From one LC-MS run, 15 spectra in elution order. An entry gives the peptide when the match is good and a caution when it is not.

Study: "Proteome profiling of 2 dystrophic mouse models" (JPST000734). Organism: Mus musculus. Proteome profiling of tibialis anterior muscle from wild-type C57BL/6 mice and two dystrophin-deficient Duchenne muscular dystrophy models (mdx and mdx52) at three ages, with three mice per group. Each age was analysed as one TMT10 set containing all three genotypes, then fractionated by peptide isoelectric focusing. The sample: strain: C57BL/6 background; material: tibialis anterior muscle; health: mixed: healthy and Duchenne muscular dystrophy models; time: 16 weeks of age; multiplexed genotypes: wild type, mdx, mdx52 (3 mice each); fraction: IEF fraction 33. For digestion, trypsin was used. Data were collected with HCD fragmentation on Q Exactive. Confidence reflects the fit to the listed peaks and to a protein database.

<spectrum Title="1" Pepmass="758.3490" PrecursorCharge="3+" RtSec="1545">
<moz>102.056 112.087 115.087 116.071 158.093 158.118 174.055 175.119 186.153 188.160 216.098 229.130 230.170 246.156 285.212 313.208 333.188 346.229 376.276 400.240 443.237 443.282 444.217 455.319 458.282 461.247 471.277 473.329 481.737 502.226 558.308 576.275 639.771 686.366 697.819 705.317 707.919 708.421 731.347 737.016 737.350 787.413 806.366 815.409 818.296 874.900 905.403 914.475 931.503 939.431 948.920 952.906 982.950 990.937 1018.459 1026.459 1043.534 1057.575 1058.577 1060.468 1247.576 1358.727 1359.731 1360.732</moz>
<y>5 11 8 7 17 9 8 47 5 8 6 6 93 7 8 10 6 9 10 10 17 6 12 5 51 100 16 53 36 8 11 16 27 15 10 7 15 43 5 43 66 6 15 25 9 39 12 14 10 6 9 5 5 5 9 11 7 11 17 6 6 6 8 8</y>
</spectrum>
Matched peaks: {"immonium E": 102.056, "immonium R-NH3": 112.087, "y1-NH3": 158.093, "y1": 175.119, "y2-NH3": 229.130, "cleaved tag": 230.170, "y2": 246.156, "y3": 333.188, "b2-CH4SO": 400.240, "y4-H2O": 443.237, "y4-NH3": 444.217, "y4": 461.247, "b3-CH4SO": 471.277, "y8 2+": 481.737, "int DRTE": 502.226, "b4-CH4SO": 558.308, "y5": 576.275, "y10-NH3 2+": 639.771, "b5-CH4SO": 686.366, "y11 2+": 697.819, "y6": 705.317, "prec-CH4SO 3+": 737.016, "prec-CH4SO 3+ isotope": 737.350, "y7": 806.366, "b6-CH4SO": 815.409, "y15 2+": 905.403, "b7-CH4SO": 914.475, "y16 2+": 948.920, "y9-NH3": 1060.468, "b9-CH4SO": 1247.576}
Leading candidate: (tmt)-M(ox)SASQEVW(diox)DRTEDQSAR (0.85)

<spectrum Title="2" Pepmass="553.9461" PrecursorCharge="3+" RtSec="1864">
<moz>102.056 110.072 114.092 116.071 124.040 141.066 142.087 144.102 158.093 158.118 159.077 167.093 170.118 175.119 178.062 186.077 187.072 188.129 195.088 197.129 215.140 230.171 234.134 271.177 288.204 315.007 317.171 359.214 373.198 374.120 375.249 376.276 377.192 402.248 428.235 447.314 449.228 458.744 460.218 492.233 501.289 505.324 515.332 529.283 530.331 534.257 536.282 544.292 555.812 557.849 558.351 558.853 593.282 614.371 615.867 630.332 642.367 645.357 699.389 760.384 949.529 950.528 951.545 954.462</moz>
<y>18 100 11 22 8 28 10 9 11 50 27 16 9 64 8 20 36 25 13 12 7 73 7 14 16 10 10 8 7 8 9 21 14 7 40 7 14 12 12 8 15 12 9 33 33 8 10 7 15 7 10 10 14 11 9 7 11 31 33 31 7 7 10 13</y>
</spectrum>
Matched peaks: {"immonium H": 110.072, "y1-NH3": 158.093, "y1": 175.119, "cleaved tag": 230.171, "y2-NH3": 271.177, "y2": 288.204, "int DDE(me)": 374.120, "b2-CH4SO": 428.235, "y7 2+": 449.228, "b2": 492.233, "b3-CH4SO": 529.283, "y4": 530.331, "b3": 593.282, "b4-CH4SO": 642.367, "y5": 645.357, "b5-CH4SO": 699.389, "y6": 760.384, "y8": 954.462}
Leading candidate: (tmt)-M(ox)DTIGHDDE(me)VIR (0.85)

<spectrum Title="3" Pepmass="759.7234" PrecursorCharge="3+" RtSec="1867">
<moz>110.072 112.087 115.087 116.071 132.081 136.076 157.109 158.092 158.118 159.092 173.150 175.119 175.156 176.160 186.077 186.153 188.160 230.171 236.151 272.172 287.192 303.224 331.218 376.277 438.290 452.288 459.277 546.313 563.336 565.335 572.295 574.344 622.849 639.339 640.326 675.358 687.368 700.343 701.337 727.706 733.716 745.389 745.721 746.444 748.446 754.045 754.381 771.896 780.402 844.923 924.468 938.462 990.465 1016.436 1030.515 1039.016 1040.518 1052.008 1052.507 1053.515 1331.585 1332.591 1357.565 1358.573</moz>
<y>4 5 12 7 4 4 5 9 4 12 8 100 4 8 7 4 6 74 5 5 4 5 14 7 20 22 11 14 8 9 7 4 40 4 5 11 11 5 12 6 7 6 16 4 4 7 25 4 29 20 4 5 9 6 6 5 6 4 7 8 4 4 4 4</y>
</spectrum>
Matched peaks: {"immonium R-NH3": 112.087, "y1-H2O": 157.109, "y1-NH3": 158.092, "immonium W": 159.092, "y1": 175.119, "cleaved tag": 230.171, "a1": 303.224, "b1": 331.218, "b4 2+": 452.288, "b2": 459.277, "b3": 546.313, "b6 2+": 565.335, "y4-NH3": 572.295, "b7 2+": 622.849, "b8 2+": 687.368, "y5-NH3": 701.337, "prec-NH3 3+": 754.045, "b10-NH3 2+": 771.896, "b10 2+": 780.402, "b11 2+": 844.923, "y8-NH3": 1016.436, "y11-NH3": 1357.565, "y11-NH3 isotope": 1358.573}
Leading candidate: (tmt)-TQSK(tmt)PEDEADEWAR(cit)R (0.80)

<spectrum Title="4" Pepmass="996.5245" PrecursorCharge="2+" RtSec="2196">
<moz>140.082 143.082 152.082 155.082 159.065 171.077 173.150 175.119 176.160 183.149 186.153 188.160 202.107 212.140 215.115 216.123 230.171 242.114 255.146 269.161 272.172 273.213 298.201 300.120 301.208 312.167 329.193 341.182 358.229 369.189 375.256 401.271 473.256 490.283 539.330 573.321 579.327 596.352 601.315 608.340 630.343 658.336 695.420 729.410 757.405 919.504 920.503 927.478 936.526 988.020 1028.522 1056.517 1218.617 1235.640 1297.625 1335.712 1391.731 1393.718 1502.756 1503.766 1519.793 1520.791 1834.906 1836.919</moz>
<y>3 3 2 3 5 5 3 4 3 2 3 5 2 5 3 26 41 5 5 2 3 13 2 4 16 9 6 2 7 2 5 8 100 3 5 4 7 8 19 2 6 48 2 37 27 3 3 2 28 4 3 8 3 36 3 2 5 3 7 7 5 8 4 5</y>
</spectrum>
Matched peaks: {"int P(ox)G-CO": 143.082, "int GP": 155.082, "int P(ox)G": 171.077, "y1": 175.119, "cleaved tag": 230.171, "int P(ox)GA": 242.114, "y2-NH3": 255.146, "y2": 272.172, "a1": 273.213, "int P(ox)GE": 300.120, "b1": 301.208, "y3-NH3": 312.167, "y3": 329.193, "int P(ox)GAV": 341.182, "b2": 358.229, "b3": 473.256, "y5": 539.330, "a4": 573.321, "y6-NH3": 579.327, "y6": 596.352, "b4": 601.315, "a5": 630.343, "b5": 658.336, "y7": 695.420, "a6": 729.410, "b6": 757.405, "y10-NH3": 919.504, "y10-NH3 isotope": 920.503, "b8": 927.478, "y10": 936.526, "a9": 1028.522, "b9": 1056.517, "y13-NH3": 1218.617, "y13": 1235.640, "b12": 1297.625, "y15": 1391.731, "y16-NH3": 1502.756, "y16-NH3 isotope": 1503.766, "y16": 1519.793, "y16 isotope": 1520.791}
Leading candidate: (tmt)-AGDQGVP(ox)GEP(ox)GAVGPLGPR (0.75)

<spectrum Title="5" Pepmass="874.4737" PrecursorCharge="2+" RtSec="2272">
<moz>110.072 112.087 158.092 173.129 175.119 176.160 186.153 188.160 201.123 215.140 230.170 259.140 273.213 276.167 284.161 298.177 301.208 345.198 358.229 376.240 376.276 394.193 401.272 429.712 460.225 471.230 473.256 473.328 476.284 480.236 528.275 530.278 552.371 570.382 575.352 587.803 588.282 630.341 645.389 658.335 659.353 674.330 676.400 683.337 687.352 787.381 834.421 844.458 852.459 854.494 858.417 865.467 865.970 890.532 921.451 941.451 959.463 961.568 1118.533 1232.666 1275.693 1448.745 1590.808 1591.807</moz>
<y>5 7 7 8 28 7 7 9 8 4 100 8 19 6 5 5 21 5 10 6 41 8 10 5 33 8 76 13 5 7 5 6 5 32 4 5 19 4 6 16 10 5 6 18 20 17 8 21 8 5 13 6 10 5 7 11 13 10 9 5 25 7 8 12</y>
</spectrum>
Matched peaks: {"immonium R-NH3": 112.087, "y1-NH3": 158.092, "int TV-CO": 173.129, "y1": 175.119, "int TV": 201.123, "int TI": 215.140, "cleaved tag": 230.170, "y2-NH3": 259.140, "a1": 273.213, "y2": 276.167, "b1": 301.208, "b2": 358.229, "b3": 473.256, "y4": 476.284, "b4": 530.278, "y5": 575.352, "a5": 630.341, "b5": 658.335, "y6": 676.400, "y13-NH3 2+": 687.352, "b6": 787.381, "b7": 858.417, "prec-H2O 2+": 865.467, "prec-H2O 2+ isotope": 865.970, "y8": 890.532, "b8-H2O": 941.451, "b8": 959.463, "y9": 961.568, "y12": 1275.693}
Leading candidate: (tmt)-AGN(deam)GQEATITVTVTR (0.99)

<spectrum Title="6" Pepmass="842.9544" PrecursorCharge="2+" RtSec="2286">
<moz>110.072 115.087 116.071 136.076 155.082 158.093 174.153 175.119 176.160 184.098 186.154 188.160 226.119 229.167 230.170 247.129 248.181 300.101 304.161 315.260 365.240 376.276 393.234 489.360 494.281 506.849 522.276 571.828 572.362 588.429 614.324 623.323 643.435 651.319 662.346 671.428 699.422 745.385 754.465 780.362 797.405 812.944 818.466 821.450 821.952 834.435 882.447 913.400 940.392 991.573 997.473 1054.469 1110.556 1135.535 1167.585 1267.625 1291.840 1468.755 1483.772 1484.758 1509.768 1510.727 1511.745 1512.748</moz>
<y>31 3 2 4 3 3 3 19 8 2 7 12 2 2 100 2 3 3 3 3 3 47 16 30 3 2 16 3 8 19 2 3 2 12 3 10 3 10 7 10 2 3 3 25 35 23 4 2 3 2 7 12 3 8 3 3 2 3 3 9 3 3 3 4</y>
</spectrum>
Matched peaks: {"immonium Y": 136.076, "cleaved tag": 230.170, "a1": 365.240, "y1": 376.276, "b1": 393.234, "y2": 489.360, "a2": 494.281, "b2": 522.276, "y3": 588.429, "a3": 623.323, "b3": 651.319, "b4": 780.362, "b5": 940.392}
Leading candidate: (tmt)-YEEEC(cam)RVLK(tmt) isolated at M+1 (0.90)

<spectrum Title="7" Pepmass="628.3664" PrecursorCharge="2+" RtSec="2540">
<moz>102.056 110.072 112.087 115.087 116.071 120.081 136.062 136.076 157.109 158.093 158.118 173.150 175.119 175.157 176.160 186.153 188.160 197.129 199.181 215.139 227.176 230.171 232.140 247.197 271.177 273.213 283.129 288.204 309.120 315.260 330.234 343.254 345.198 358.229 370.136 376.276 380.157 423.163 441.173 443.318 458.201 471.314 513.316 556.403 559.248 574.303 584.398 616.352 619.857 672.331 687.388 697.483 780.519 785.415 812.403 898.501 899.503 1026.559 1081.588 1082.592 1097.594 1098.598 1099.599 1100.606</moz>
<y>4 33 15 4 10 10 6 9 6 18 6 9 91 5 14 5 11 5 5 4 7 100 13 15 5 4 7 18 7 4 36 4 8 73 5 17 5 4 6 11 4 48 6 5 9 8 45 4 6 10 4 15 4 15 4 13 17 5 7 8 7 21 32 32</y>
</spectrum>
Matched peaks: {"immonium R-NH3": 112.087, "y1-H2O": 157.109, "y1-NH3": 158.093, "y1": 175.119, "int LT-H2O": 197.129, "int LL-CO": 199.181, "int LT": 215.139, "int LL": 227.176, "cleaved tag": 230.171, "a1": 330.234, "b1": 358.229, "y3-NH3": 370.136, "y4-NH3": 441.173, "a2": 443.318, "y4": 458.201, "b2": 471.314, "a3": 556.403, "y5": 559.248, "b3": 584.398, "prec-NH3 2+": 619.857, "y6": 672.331, "b4": 697.483, "b5-H2O": 780.519, "y7": 785.415, "y8": 898.501}
Leading candidate: (tmt)-QLLLTAD(-h2o)DR (0.45); or (tmt)-QLLLTADD(-h2o)R (0.45)
Same sequence; the site is what is uncertain.

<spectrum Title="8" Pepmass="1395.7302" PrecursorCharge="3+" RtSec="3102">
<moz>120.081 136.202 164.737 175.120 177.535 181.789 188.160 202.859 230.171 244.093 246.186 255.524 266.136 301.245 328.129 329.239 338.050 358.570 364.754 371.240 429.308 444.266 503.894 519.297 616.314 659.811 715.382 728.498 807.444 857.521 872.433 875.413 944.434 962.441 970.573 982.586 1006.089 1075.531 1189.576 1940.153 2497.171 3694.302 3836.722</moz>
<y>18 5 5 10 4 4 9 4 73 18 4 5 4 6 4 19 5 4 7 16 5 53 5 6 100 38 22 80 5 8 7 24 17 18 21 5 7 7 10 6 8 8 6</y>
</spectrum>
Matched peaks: {"immonium F": 120.081, "y1": 175.120, "cleaved tag": 230.171, "int NE": 244.093, "a1": 301.245, "b1": 329.239, "y4 2+": 364.754, "y3": 371.240, "b2": 444.266, "b4": 616.314, "b5": 715.382, "y4": 728.498, "y11 2+": 857.521, "b6": 875.413, "b7-H2O": 944.434, "b7": 962.441, "y13 2+": 970.573, "y14 2+": 1006.089, "b8": 1075.531, "b9": 1189.576}
Leading candidate: (tmt)-VDGDVC(cam)SLNEFSITGSTYAPEGEVLK(tmt)N(deam)DK(tmt)PVR (0.80)

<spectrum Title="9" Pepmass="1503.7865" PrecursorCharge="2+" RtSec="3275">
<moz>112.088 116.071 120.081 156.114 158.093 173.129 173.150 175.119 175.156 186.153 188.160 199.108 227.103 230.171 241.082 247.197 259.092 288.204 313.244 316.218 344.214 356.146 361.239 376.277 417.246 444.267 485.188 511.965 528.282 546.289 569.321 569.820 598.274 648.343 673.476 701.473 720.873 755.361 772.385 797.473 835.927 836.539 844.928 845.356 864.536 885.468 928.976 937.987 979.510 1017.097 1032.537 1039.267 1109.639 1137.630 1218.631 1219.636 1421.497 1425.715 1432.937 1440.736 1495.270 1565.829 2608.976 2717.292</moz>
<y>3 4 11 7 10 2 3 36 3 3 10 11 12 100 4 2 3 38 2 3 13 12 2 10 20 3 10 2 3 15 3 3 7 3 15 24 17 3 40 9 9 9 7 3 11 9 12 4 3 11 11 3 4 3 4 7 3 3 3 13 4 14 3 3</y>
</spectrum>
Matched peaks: {"immonium R-NH3": 112.088, "immonium F": 120.081, "y1-NH3": 158.093, "y1": 175.119, "int PE-CO": 199.108, "int PE": 227.103, "cleaved tag": 230.171, "int EE-H2O": 241.082, "int EE": 259.092, "y2": 288.204, "a1": 316.218, "b1": 344.214, "int PEE": 356.146, "y3": 417.246, "int PEEE": 485.188, "y4-H2O": 528.282, "y4": 546.289, "int PEEEL": 598.274, "a2": 673.476, "b2": 701.473, "y6-NH3": 755.361, "y6": 772.385, "b11-H2O 2+": 835.927, "a3": 836.539, "b11 2+": 844.928, "b3": 864.536, "y7": 885.468, "b13-H2O 2+": 928.976, "b13 2+": 937.987, "y8": 1032.537, "a6": 1109.639, "b6": 1137.630, "y10": 1218.631, "y10 isotope": 1219.636, "b9": 1440.736, "y13": 1565.829}
Leading candidate: (tmt)-NK(tmt)YGSETSDFTVSVFIPEEELR isolated at M+1 (0.99)

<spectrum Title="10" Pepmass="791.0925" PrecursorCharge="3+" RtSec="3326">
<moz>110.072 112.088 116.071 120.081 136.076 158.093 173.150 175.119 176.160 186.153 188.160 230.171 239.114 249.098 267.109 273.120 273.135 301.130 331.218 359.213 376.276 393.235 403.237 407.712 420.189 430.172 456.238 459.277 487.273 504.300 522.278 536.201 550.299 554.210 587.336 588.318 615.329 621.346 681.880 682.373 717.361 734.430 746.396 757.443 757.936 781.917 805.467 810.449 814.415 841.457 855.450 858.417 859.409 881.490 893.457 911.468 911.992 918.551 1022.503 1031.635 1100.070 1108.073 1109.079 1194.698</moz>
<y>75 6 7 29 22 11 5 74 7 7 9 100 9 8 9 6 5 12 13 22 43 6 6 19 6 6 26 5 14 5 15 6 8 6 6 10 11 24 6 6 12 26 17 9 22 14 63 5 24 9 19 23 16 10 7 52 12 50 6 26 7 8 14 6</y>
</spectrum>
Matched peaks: {"immonium H": 110.072, "immonium Y": 136.076, "cleaved tag": 230.171, "int HE-CO": 239.114, "int HE-H2O": 249.098, "int HE": 267.109, "int YH-CO": 273.135, "int YH": 301.130, "y1": 376.276, "b1": 393.235, "y5 2+": 407.712, "int YHE": 430.172, "y6 2+": 456.238, "b2": 522.278, "int PPED(-h2o)D": 536.201, "y3": 588.318, "b3": 621.346, "y4": 717.361, "b4": 734.430, "b5": 805.467, "y5": 814.415, "y6-H2O": 893.457, "y6": 911.468, "b6": 918.551, "y7-H2O": 1022.503, "b7": 1031.635, "b8": 1194.698}
Leading candidate: (tmt)-YEVLALLYHEPPED(-h2o)DK(tmt) (0.45); or (tmt)-YEVLALLYHEPPEDD(-h2o)K(tmt) (0.45)
Same sequence; the site is what is uncertain.

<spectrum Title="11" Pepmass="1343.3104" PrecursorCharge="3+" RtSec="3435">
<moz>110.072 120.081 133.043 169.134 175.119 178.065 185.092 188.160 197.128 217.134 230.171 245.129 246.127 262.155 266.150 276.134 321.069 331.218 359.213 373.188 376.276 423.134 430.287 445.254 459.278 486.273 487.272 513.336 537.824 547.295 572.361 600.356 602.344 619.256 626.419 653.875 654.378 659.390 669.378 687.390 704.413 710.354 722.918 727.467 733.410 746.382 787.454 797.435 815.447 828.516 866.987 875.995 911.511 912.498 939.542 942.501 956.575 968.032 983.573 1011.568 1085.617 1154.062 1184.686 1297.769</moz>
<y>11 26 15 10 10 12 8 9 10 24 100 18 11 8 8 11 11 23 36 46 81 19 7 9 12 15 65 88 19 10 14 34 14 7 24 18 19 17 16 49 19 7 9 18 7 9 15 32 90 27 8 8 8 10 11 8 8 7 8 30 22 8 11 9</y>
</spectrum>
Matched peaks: {"immonium H": 110.072, "immonium F": 120.081, "immonium C(cam)": 133.043, "int PV-CO": 169.134, "int SP": 185.092, "int PV": 197.128, "int PF-CO": 217.134, "cleaved tag": 230.171, "int PF": 245.129, "int C(cam)C(cam)": 321.069, "a1": 331.218, "b1": 359.213, "y1": 376.276, "int C(cam)FD": 423.134, "a2": 459.278, "b2": 487.272, "y2": 513.336, "a3": 572.361, "b3": 600.356, "int PVC(cam)FD": 619.256, "y3": 626.419, "a4": 659.390, "b4-H2O": 669.378, "b4": 687.390, "y4": 727.467, "a5": 787.454, "b5-H2O": 797.435, "b5": 815.447, "y5": 828.516, "b6": 912.498, "y6-NH3": 939.542, "y6": 956.575, "a7": 983.573, "b7": 1011.568, "y7": 1085.617, "y8": 1184.686, "y9": 1297.769}
Leading candidate: (tmt)-EQLSQPVC(cam)FDC(cam)C(cam)C(cam)IDQSPFQ(deam)LVEQTTLHK(tmt) isolated at M+1 (0.45); or (tmt)-EQLSQPVC(cam)FDC(cam)C(cam)C(cam)IDQ(deam)SPFQLVEQTTLHK(tmt) isolated at M+1 (0.35); or (tmt)-EQLSQPVC(cam)FDC(cam)C(cam)C(cam)IDQSPFQLVEQTTLHK(tmt) isolated at M+2 (0.10)
A deamidated peptide is hard to tell from a heavier isotope of the unmodified one.

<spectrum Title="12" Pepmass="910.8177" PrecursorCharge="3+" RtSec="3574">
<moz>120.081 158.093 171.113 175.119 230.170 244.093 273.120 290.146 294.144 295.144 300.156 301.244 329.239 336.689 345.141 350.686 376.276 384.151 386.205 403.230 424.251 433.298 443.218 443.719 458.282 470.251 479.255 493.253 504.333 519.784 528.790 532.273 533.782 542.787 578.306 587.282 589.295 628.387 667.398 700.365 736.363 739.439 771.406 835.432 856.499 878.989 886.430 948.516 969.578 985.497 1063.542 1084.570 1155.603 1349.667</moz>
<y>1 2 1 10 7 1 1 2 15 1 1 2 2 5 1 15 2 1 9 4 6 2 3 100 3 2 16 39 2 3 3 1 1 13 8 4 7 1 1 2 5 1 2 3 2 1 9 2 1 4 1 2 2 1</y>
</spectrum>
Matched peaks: {"immonium F": 120.081, "y1-NH3": 158.093, "int VA": 171.113, "y1": 175.119, "cleaved tag": 230.170, "int QD": 244.093, "y2-NH3": 273.120, "y2": 290.146, "b3 2+": 294.144, "int LAD": 300.156, "int TQD": 345.141, "b4 2+": 350.686, "b5 2+": 386.205, "y3": 403.230, "b2": 424.251, "b6 2+": 443.719, "b7 2+": 493.253, "y4": 532.273, "b8-H2O 2+": 533.782, "b8 2+": 542.787, "b9 2+": 578.306, "b3": 587.282, "y5": 589.295, "b4": 700.365, "y6": 736.363, "b5": 771.406, "y7": 835.432, "b6": 886.430, "y8": 948.516, "b7": 985.497, "y9": 1063.542, "b8": 1084.570, "b9": 1155.603, "y12": 1349.667}
Leading candidate: (tmt)-GHM(diox)LADVVAIIGTQDIVFGEIDR (0.90)

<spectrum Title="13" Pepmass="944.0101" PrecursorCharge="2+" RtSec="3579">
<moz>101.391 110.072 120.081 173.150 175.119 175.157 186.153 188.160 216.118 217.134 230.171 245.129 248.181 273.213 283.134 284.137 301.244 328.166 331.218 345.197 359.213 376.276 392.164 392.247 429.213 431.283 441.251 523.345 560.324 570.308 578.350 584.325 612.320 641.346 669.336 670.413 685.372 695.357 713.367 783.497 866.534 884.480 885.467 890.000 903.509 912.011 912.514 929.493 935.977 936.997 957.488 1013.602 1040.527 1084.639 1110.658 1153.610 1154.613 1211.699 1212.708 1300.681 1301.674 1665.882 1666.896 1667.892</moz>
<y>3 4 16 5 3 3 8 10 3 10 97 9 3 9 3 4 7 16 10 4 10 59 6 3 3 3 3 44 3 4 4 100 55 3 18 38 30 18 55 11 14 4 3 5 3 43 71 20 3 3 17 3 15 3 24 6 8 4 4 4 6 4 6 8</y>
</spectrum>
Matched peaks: {"immonium F": 120.081, "cleaved tag": 230.171, "a1": 331.218, "b1": 359.213, "y1": 376.276, "int PFM(ox)": 392.164, "y2": 523.345, "a4": 584.325, "b4": 612.320, "y3": 670.413, "a5": 685.372, "b5-H2O": 695.357, "b5": 713.367, "y4": 783.497, "y5-CH4SO": 866.534, "prec-CH4SO 2+": 912.011, "prec-CH4SO 2+ isotope": 912.514, "a7": 929.493, "b7": 957.488, "y6-CH4SO": 1013.602, "b8-CH4SO": 1040.527, "y7-CH4SO": 1110.658, "b9-CH4SO": 1153.610, "b9-CH4SO isotope": 1154.613, "y8-CH4SO": 1211.699, "y8-CH4SO isotope": 1212.708, "b10-CH4SO": 1300.681, "b10-CH4SO isotope": 1301.674}
Leading candidate: (tmt)-ED(-h2o)GVTPFM(ox)IFFK(tmt) (0.85)

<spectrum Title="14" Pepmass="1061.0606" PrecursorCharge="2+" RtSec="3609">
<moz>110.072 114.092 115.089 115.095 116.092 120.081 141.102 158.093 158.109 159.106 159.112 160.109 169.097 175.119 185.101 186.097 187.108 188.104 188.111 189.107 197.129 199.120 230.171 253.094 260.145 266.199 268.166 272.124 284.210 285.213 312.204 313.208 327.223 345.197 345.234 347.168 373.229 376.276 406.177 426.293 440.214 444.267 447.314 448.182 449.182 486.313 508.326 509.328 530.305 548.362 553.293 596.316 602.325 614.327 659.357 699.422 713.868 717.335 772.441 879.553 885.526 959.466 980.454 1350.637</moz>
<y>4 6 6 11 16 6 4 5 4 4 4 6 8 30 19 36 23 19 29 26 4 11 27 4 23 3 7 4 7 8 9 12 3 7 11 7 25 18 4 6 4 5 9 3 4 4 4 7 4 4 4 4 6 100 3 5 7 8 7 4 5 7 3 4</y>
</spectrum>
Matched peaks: no assignments
Leading candidate: no confident match

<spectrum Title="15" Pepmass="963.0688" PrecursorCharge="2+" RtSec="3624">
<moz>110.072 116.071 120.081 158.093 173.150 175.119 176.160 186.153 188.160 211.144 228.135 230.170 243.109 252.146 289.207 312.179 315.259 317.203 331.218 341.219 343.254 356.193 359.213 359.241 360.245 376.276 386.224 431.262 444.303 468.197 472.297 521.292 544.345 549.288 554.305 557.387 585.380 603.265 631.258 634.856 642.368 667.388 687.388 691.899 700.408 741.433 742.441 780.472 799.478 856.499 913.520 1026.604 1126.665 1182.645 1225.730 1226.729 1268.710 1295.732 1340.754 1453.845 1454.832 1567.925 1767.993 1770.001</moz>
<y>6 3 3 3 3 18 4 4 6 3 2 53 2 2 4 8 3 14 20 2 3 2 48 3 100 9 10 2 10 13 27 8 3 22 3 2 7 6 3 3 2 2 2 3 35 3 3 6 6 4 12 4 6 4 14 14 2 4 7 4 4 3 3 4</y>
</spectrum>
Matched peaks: {"y1-NH3": 158.093, "y1": 175.119, "int GGI": 228.135, "cleaved tag": 230.170, "a1": 331.218, "int NLI": 341.219, "int IQN": 356.193, "b1": 359.213, "y3": 431.262, "a2": 444.303, "b2": 472.297, "y4": 544.345, "a3": 557.387, "b3": 585.380, "b4": 700.408, "b5": 799.478, "b6": 856.499, "b7": 913.520, "b8": 1026.604, "y10": 1126.665, "y11": 1225.730, "y11 isotope": 1226.729, "b10": 1268.710, "y12": 1340.754, "y13": 1453.845}
Leading candidate: (tmt)-EIIDVGGIQNLIE(me)LR (0.90)